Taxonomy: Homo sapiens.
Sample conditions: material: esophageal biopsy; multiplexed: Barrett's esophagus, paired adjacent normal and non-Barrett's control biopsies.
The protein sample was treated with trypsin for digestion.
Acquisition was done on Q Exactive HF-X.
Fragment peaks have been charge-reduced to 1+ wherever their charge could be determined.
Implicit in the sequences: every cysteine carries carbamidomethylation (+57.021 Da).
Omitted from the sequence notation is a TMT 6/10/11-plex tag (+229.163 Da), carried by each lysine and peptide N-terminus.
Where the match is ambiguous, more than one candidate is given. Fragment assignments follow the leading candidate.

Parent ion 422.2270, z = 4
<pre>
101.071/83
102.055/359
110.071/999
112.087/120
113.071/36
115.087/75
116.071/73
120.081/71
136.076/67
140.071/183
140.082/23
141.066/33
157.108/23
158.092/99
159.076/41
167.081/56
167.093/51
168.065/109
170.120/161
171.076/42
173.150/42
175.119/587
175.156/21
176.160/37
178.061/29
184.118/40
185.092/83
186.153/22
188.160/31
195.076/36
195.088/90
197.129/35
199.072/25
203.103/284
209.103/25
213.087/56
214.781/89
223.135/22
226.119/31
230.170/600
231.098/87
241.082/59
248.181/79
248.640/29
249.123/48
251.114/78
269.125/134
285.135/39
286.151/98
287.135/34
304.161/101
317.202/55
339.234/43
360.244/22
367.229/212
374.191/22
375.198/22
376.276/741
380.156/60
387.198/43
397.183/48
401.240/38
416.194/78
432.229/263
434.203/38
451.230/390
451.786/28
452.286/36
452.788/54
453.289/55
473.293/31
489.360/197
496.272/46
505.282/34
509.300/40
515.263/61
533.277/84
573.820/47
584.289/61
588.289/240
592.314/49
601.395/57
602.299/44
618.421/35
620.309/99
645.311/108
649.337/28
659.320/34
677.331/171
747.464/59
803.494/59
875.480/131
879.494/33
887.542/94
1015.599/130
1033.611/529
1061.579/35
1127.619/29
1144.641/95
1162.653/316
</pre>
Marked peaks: imm E (102.06), imm H (110.07), imm R-NH3 (112.09), y1-H2O (157.11), y1-NH3 (158.09), y1 (175.12), b1++ (184.12), cleaved tag (230.17), b2++ (248.64), y2-H2O (286.15), y2-NH3 (287.14), y2 (304.16), a1 (339.23), b1 (367.23), y3 (375.20), b2 (496.27), y5 (803.49), y7 (1061.58)
Shortlist: {"HEEEEAKAER": "99%"}
PTMs: only the fixed ones | Molecular formula: C65[13C]8H118N18[15N]2O25 | Theoretical neutral mass: 1684.8786 Da | Mass error: +0.2 ppm | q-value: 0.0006 | Species: Homo sapiens | Observed mass: 1684.879 Da